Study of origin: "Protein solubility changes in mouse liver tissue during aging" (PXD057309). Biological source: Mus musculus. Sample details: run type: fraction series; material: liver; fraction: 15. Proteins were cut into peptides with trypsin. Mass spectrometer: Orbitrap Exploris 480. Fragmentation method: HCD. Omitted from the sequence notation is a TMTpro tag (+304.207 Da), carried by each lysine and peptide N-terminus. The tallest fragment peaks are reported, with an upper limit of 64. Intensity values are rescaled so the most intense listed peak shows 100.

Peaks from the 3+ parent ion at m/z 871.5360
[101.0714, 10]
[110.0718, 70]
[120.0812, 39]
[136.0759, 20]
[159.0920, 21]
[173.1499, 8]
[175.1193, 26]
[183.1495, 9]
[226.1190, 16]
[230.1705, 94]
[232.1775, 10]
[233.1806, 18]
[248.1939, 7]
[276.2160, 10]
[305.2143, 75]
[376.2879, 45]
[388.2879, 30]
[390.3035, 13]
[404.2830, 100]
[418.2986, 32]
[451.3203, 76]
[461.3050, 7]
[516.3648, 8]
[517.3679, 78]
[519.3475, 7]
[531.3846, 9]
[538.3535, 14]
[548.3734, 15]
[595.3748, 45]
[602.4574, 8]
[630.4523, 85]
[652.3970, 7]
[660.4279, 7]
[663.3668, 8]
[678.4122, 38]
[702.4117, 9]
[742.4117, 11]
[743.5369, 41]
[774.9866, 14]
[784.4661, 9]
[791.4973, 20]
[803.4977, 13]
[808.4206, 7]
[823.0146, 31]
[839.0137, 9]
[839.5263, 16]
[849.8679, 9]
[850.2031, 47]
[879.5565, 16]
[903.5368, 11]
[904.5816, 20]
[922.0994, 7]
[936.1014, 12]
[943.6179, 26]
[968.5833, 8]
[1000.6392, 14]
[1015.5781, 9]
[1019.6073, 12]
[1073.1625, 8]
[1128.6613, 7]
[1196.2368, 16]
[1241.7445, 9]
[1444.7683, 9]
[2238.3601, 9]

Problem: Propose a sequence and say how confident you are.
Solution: VLLLEAGPKDLLM(+15.99)GSK
Conf.: 99%
Other possibilities: none close

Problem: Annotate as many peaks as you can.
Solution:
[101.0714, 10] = unknown
[110.0718, 70] = unknown
[120.0812, 39] = unknown
[136.0759, 20] = unknown
[159.0920, 21] = unknown
[173.1499, 8] = unknown
[175.1193, 26] = unknown
[183.1495, 9] = unknown
[226.1190, 16] = internal AGP
[230.1705, 94] = unknown
[232.1775, 10] = unknown
[233.1806, 18] = unknown
[248.1939, 7] = unknown
[276.2160, 10] = unknown
[305.2143, 75] = tag ion
[376.2879, 45] = a1
[388.2879, 30] = unknown
[390.3035, 13] = unknown
[404.2830, 100] = b1
[418.2986, 32] = unknown
[451.3203, 76] = y1
[461.3050, 7] = unknown
[516.3648, 8] = unknown
[517.3679, 78] = b2
[519.3475, 7] = unknown
[531.3846, 9] = unknown
[538.3535, 14] = y2
[548.3734, 15] = unknown
[595.3748, 45] = y3
[602.4574, 8] = a3
[630.4523, 85] = b3
[652.3970, 7] = unknown
[660.4279, 7] = unknown
[663.3668, 8] = unknown
[678.4122, 38] = y4-CH4SO
[702.4117, 9] = internal GPKD
[742.4117, 11] = y4
[743.5369, 41] = b4
[774.9866, 14] = unknown
[784.4661, 9] = unknown
[791.4973, 20] = y5-CH4SO
[803.4977, 13] = unknown
[808.4206, 7] = unknown
[823.0146, 31] = b10++
[839.0137, 9] = unknown
[839.5263, 16] = unknown
[849.8679, 9] = unknown
[850.2031, 47] = precursor-CH4SO+++
[879.5565, 16] = b11++
[903.5368, 11] = unknown
[904.5816, 20] = y6-CH4SO
[922.0994, 7] = unknown
[936.1014, 12] = b12++
[943.6179, 26] = b6
[968.5833, 8] = y6
[1000.6392, 14] = b7
[1015.5781, 9] = unknown
[1019.6073, 12] = y7-CH4SO
[1073.1625, 8] = unknown
[1128.6613, 7] = unknown
[1196.2368, 16] = unknown
[1241.7445, 9] = unknown
[1444.7683, 9] = unknown
[2238.3601, 9] = unknown